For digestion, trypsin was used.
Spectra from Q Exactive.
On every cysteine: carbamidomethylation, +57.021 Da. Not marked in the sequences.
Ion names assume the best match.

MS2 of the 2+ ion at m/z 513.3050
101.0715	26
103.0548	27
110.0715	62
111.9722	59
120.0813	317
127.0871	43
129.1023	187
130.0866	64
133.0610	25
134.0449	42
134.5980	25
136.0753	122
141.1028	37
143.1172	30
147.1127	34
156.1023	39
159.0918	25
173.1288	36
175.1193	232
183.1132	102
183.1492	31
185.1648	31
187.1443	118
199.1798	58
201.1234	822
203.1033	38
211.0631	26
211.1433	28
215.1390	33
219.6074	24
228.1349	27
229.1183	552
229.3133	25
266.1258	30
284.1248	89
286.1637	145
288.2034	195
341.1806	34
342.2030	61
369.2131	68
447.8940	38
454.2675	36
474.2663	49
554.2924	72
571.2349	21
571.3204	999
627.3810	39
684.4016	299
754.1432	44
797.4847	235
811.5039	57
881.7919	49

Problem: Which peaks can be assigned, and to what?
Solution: y1 = 175.12; y2 = 288.20; y4 = 474.27; y5 = 571.32; y5++ = 286.16; y6 = 684.40; y7 = 797.48; b2 = 229.12; b3 = 342.20; y5-NH3 = 554.29; a2 = 201.12; int LP-CO = 183.15; int LP = 211.14; int PGE = 284.12

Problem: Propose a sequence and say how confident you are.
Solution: DIILPGEIR
Confidence: confident

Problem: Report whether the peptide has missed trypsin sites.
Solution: No, none.

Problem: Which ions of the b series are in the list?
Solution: b2 and b3.

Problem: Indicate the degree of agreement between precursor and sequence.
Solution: The mass error is +3.7 ppm, as the calculated m/z is 513.3031.